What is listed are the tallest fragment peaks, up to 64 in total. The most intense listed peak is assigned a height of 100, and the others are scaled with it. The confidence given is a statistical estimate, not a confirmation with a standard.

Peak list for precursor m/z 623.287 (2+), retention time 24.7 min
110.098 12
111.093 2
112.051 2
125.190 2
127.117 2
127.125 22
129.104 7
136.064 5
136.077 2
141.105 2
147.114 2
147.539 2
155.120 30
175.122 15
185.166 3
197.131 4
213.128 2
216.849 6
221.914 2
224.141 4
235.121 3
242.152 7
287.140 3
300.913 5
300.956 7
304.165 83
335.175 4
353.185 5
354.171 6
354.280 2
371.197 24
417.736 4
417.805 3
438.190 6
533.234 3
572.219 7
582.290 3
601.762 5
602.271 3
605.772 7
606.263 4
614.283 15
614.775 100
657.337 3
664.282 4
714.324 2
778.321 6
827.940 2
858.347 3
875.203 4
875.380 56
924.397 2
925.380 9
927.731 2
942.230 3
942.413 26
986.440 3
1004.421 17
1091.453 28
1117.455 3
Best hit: [Delta:H(2)C(2)]-KSEPNMNDER
P(correct): 90%
Modified residues: an acetaldehyde adduct on the N-terminus
Neutral mass: 1244.559 Da
Stretches of unproven order: N7-D8
Peak labels: 175.122: y1 | 304.165: y2 | 533.234: y4 | 664.282: y5 | 778.321: y6 | 875.380: y7 | 438.190: y7++ | 1004.421: y8 | 1091.453: y9 | 155.120: b1 | 242.152: b2 | 371.197: b3 | 582.290: b5 | 942.413: b8 | 287.140: y2-NH3 | 858.347: y7-NH3 | 224.141: b2-H2O | 353.185: b3-H2O | 354.171: b3-NH3 | 924.397: b8-H2O | 925.380: b8-NH3 | 127.125: a1 | 614.283: precursor-H2O++ | 614.775: precursor-NH3++ | 572.219: PNMND internal

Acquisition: Sample conditions: material: bacterial cells; medium: meat simulation medium; time: exponential growth phase. Protein digestion was performed with trypsin. How were the spectra acquired? On Q Exactive HF-X, using HCD.